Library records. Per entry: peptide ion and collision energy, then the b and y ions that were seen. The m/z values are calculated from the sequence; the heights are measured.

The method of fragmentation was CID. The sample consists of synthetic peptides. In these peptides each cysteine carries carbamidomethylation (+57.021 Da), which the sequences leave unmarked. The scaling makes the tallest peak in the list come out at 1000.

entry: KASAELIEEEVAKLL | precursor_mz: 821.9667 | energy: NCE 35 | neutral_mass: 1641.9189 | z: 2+
756.419;1000 = b14²⁺, 1270.652;510 = b12, 1199.615;270 = b11, 713.419;220 = b7, 699.877;180 = b13²⁺,
1100.547;160 = b10, 600.335;150 = b6, 757.919;110 = y14²⁺, 930.514;100 = y8, 801.472;90 = y7,
1398.747;90 = b13, 373.281;80 = y3, 672.429;80 = y6, 842.462;80 = b8, 971.504;70 = b9,
444.318;60 = y4, 487.251;60 = b5, 1043.598;60 = y9, 1156.682;60 = y10, 543.386;50 = y5,
635.830;40 = b12²⁺, 1514.831;40 = y14, 357.213;30 = b7²⁺, 358.208;30 = b4, 550.777;30 = b10²⁺,
643.366;30 = y11²⁺, 722.401;30 = y13²⁺, 1285.725;30 = y11, 1443.794;30 = y13, 245.186;20 = y2,
401.239;20 = y7²⁺, 486.256;20 = b9²⁺, 1356.762;20 = y12

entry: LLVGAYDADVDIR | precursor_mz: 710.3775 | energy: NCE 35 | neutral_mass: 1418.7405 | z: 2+
597.293;1000 = y11²⁺, 966.453;610 = y8, 1094.511;510 = y10, 803.389;390 = y7, 617.366;300 = b6,
288.203;210 = y2, 1193.580;170 = y11, 688.362;160 = y6, 1132.552;150 = b11, 454.302;140 = b5,
1037.490;120 = y9, 227.175;90 = b2, 403.230;90 = y3, 502.298;80 = y4, 1017.525;80 = b10,
653.836;70 = y12²⁺, 732.393;70 = b7, 326.244;60 = b3, 918.457;60 = b9, 383.265;30 = b4,
1245.636;30 = b12, 519.249;20 = y9²⁺, 547.759;10 = y10²⁺

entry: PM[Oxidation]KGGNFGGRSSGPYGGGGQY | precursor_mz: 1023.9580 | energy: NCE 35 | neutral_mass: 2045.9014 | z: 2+
901.914;1000 = y19²⁺, 933.421;467 = b20²⁺, 1299.571;267 = y14, 942.395;200 = y10, 1446.640;200 = y15,
1674.725;200 = y18, 780.845;133 = y16²⁺, 798.342;133 = y8, 837.866;133 = y18²⁺, 855.363;133 = y9,
975.432;133 = y20²⁺, 1185.528;133 = y12, 809.356;67 = y17²⁺, 869.392;67 = b19²⁺, 1242.550;67 = y13,
1249.574;67 = b13, 1509.690;67 = b15, 1617.704;67 = y17

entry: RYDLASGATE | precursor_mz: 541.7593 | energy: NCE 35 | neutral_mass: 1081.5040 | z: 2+
834.410;1000 = b8, 468.233;643 = b9²⁺, 935.458;536 = b9, 249.108;518 = y2, 619.320;411 = b5,
464.199;375 = y5, 706.352;214 = b6, 417.709;143 = b8²⁺, 535.236;143 = y6, 763.347;107 = y8,
377.167;89 = y4, 435.199;71 = b3, 548.283;54 = b4, 320.145;36 = y3

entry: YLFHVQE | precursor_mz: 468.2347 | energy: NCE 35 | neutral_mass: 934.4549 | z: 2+
659.315;1000 = y5, 788.409;490 = b6, 660.350;470 = b5, 277.155;370 = b2, 394.708;220 = b6²⁺,
148.060;120 = y1, 375.187;80 = y3, 512.246;80 = y4, 772.399;70 = y6, 561.282;60 = b4,
276.119;50 = y2, 386.703;50 = y6²⁺, 424.223;30 = b3

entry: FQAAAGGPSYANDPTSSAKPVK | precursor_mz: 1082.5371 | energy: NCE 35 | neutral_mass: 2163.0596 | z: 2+
914.531;1000 = y9, 1250.544;430 = b13, 1675.829;290 = y17, 1214.638;280 = y12, 1561.786;280 = y15,
944.974;240 = y20²⁺, 1618.807;170 = y16, 873.936;140 = y18²⁺, 1143.600;130 = y11, 838.418;120 = y17²⁺,
909.455;120 = y19²⁺, 1821.840;120 = b19, 1746.866;110 = y18, 1029.557;100 = y10, 1377.701;100 = y13,
950.437;70 = b10, 343.234;60 = y3, 809.907;50 = y16²⁺, 572.304;40 = y11²⁺, 781.396;40 = y15²⁺,
1021.474;40 = b11, 1693.745;40 = b18, 471.329;30 = y4, 603.289;30 = b7, 629.398;30 = y6,
716.430;30 = y7, 1009.484;30 = b21²⁺, 1135.517;30 = b12, 1464.733;30 = y14, 1817.903;30 = y19,
1888.940;30 = y20, 489.246;20 = b5, 787.373;20 = b9, 1448.644;20 = b15, 1535.676;20 = b16,
347.171;10 = b3, 418.208;10 = b4, 542.366;10 = y5, 1622.708;10 = b17